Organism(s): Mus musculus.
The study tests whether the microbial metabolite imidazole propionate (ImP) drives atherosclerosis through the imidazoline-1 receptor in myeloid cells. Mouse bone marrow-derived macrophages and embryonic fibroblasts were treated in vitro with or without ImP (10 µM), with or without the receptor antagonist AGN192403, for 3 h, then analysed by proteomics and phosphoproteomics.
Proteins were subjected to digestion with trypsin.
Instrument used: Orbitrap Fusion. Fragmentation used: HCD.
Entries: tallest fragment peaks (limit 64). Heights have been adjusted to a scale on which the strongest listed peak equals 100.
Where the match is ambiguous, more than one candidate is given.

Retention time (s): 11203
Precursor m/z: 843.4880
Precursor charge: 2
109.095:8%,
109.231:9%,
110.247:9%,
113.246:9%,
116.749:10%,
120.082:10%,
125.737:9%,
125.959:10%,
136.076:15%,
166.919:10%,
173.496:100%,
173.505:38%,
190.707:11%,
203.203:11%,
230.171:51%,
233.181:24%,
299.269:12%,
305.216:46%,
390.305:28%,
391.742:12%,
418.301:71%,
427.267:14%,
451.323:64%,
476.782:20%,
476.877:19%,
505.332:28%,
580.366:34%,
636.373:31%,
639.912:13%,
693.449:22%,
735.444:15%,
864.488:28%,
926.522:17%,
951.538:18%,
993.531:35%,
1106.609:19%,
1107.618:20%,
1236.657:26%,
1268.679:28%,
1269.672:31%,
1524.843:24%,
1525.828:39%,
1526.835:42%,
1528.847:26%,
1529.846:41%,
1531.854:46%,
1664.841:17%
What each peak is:
- 451.32: y1 +K(+304.21)
- 580.37: y2 +E
- 693.45: y3 +L
- 951.54: y5 +EE
- 1268.68: y8 +SMV
- 418.30: b1 +(+304.21)-I
- 505.33: b2 +S
- 636.37: b3 +M
- 735.44: b4 +V
- 864.49: b5 +E
- 993.53: b6 +E
- 1106.61: b7 +L
- 390.31: a1
- 305.22: whole tag
- 1107.62: b7 isotope
- 1269.67: y8 isotope
Leading candidate: (+304.21)-ISMVEELEK(+304.21) - secure
Elemental formula: C62[13C]14H130N12[15N]4O23S; Theoretical neutral mass: 1684.9567 Da; Precursor mass error: +2.8 ppm; Cleavages seen: 8 of 8; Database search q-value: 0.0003; Protein match: Lysine--tRNA ligase (Kars1, Q99MN1); Location: 392-400; Taxon: Mus musculus; Neutral mass: 1684.961 Da